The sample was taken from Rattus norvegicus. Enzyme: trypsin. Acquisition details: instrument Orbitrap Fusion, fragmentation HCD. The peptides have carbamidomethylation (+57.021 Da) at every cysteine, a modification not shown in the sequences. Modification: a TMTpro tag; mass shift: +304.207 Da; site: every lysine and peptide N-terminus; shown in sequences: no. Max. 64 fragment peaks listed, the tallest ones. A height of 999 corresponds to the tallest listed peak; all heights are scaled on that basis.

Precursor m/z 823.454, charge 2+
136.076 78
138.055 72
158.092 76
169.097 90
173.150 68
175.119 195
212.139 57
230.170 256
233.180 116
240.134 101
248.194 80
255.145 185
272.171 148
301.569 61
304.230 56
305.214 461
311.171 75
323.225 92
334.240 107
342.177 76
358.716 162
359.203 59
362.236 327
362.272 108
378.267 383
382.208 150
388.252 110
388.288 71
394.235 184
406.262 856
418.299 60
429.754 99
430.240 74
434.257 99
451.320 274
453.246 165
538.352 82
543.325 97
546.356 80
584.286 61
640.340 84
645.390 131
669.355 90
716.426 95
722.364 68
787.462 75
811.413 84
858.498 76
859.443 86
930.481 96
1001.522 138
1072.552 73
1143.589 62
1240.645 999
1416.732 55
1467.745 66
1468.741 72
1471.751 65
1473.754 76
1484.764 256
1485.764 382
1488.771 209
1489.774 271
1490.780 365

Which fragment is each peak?
mz,ion
158.09,y1-NH3
169.10,internal-PA
175.12,y1
240.13,internal-PAA
255.15,y2-NH3
272.17,y2
305.21,intact tag
311.17,internal-PAAA
342.18,y3-NH3
359.20,y3
378.27,a1
382.21,internal-PAAAA
406.26,b1
430.24,y4
453.25,internal-PAAAAA
543.33,y5
546.36,a3
640.34,y6-NH3
645.39,b4
716.43,b5
787.46,b6
858.50,b7
859.44,y8
930.48,y9
1001.52,y10
1072.55,y11
1143.59,y12
1240.65,y13

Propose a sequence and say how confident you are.
1. TPAAAAAMNLASPR | high, 99%